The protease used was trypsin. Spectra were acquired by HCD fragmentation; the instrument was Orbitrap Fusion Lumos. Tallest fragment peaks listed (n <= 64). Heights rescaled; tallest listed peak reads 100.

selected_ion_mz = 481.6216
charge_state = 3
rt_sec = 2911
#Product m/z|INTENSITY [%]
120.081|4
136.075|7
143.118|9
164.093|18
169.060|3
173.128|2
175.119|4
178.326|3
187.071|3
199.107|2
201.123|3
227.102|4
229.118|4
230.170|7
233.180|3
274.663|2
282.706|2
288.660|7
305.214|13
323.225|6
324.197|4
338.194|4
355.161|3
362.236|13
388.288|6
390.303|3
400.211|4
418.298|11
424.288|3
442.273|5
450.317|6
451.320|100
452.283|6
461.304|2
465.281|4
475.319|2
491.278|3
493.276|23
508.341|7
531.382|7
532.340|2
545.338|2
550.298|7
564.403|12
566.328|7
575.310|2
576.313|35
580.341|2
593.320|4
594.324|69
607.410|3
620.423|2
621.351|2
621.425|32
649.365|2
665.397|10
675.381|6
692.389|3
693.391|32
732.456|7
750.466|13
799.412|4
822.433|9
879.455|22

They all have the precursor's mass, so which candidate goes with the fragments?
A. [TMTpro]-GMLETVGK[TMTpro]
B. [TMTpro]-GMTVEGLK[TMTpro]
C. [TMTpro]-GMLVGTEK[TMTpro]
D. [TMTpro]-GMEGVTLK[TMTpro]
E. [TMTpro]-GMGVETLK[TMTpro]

[TMTpro]-GMTVEGLK[TMTpro], listed as B.

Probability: 99%
Ion assignments: 451.32 y1, 594.32 b3, 576.31 b3-18, 621.43 y3, 693.39 b4, 493.28 b2, 879.46 b6, 305.21 tag ion, 362.24 b1, 750.47 y4, 564.40 y2, 665.40 a4, 822.43 b5, 566.33 a3, 732.46 y4-18, 675.38 b4-18, 465.28 a2, 229.12 internal VE, 201.12 internal TV, 187.07 internal EG, 169.06 internal EG-18, 173.13 internal TV-28, 282.71 y2(2+)